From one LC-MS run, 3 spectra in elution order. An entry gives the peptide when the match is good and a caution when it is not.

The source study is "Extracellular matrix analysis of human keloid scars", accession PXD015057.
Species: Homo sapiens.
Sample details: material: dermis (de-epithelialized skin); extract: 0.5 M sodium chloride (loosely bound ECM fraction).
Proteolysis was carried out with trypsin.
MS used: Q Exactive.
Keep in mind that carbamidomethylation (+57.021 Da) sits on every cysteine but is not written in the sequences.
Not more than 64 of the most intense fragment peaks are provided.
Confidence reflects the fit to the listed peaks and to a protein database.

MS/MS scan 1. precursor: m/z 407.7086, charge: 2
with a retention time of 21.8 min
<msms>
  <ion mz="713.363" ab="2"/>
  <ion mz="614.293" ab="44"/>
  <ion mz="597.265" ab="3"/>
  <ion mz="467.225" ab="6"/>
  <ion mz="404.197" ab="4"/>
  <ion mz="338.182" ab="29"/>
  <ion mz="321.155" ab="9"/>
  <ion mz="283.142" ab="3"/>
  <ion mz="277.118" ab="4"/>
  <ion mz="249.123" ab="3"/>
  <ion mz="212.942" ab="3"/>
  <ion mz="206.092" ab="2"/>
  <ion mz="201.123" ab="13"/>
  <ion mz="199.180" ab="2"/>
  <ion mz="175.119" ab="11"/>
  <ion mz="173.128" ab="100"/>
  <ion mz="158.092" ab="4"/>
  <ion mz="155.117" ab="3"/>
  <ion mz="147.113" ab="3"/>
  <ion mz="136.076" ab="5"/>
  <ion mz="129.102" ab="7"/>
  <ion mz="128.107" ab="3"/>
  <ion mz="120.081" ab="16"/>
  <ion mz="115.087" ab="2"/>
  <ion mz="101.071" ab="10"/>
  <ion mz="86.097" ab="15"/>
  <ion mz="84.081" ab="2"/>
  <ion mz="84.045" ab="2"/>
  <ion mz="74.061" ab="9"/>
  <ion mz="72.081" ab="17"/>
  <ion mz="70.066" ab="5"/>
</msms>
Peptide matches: not identified

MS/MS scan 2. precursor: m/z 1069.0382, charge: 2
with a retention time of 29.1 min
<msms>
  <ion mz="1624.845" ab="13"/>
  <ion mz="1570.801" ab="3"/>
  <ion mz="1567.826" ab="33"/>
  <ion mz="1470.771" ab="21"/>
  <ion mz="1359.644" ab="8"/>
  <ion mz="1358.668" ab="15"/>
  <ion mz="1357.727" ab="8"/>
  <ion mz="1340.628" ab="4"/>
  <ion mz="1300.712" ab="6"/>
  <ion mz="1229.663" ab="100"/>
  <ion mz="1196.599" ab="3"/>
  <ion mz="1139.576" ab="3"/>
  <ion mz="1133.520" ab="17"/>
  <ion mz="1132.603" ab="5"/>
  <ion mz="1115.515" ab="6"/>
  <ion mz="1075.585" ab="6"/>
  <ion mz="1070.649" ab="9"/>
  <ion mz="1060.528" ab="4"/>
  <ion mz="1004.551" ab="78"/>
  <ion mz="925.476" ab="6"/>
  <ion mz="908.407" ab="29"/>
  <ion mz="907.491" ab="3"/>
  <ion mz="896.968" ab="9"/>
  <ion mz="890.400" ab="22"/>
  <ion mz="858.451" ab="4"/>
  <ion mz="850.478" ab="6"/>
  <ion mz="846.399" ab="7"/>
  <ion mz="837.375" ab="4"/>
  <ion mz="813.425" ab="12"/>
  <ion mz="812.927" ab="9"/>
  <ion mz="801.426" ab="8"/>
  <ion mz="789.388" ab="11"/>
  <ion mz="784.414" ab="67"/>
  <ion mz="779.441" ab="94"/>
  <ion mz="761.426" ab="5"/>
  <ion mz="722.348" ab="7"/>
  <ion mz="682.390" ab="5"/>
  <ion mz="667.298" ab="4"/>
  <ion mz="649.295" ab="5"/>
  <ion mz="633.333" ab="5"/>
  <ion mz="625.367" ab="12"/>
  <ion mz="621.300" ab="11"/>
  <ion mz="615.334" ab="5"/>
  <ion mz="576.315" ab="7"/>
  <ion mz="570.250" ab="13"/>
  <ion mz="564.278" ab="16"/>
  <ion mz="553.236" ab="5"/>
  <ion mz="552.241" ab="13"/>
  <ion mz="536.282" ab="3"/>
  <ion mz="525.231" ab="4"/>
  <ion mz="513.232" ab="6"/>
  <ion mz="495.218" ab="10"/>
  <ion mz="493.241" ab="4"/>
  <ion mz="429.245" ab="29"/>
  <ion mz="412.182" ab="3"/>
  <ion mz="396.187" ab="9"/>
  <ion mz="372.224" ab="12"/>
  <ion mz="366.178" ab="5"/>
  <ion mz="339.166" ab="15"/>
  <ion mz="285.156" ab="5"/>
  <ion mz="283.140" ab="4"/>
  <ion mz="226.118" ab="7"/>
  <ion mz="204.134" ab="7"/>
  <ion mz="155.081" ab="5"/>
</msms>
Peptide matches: no peptide assigned

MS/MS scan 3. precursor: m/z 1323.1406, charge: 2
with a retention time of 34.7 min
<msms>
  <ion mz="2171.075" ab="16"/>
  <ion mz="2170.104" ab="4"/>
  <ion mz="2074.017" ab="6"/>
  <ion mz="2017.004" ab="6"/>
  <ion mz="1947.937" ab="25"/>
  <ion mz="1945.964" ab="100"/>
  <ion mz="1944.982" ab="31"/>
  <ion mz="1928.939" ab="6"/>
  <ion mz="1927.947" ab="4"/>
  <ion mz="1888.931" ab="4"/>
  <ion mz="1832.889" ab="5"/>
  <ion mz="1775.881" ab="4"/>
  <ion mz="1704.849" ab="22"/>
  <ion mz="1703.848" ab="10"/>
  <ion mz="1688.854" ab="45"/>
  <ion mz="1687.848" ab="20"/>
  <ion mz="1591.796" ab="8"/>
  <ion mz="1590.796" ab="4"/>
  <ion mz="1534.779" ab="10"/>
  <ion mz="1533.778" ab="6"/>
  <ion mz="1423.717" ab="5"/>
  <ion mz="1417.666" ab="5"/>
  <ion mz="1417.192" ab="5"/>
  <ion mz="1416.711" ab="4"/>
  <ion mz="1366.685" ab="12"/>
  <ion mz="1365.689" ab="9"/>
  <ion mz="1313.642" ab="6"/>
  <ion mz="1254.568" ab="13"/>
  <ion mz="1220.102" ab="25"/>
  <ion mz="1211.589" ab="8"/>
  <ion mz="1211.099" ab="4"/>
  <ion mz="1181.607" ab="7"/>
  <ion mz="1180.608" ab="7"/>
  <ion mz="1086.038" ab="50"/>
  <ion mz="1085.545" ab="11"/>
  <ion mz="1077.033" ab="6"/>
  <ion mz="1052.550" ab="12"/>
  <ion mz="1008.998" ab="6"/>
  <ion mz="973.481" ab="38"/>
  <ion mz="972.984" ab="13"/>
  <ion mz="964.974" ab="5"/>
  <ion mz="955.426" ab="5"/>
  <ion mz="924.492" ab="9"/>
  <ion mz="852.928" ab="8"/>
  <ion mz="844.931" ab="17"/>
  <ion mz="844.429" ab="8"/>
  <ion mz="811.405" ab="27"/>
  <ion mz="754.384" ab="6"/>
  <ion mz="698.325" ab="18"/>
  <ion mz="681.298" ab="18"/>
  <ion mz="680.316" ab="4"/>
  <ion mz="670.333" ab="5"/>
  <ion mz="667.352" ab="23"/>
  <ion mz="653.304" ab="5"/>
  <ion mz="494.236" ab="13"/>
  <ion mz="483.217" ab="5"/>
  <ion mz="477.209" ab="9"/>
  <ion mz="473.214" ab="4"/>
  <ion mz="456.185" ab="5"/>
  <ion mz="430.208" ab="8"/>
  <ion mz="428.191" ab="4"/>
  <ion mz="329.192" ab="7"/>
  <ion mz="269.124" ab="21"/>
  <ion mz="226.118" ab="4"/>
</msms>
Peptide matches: no confident match